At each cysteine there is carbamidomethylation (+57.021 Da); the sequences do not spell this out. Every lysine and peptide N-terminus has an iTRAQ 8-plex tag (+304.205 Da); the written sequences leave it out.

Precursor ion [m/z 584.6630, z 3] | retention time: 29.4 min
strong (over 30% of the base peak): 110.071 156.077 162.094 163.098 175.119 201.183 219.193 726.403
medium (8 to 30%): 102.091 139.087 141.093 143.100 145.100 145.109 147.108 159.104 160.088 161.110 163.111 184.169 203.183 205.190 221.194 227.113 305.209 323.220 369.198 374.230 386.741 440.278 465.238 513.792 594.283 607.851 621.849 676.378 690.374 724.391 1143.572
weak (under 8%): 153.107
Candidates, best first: {"CEKPFLGHR": "near certain"}
Modifications: only the fixed ones | Monoisotopic mass: 1750.9762 Da | Error: -5.2 ppm | Share of listed intensity explained: 29% | Observed mass: 1750.967 Da
Explained peaks: 110.071 Imm-H; 175.119 y1; 305.209 intact tag; 369.198 y3; 465.238 b1; 513.792 b3^2+; 594.283 b2; 726.403 y6

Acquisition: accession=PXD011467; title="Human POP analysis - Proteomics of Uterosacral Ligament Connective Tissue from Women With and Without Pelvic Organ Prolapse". Organism of origin: Homo sapiens. Conditions of this sample: material: uterosacral ligament connective tissue. Digestion enzyme: trypsin. Acquisition was done on Q Exactive.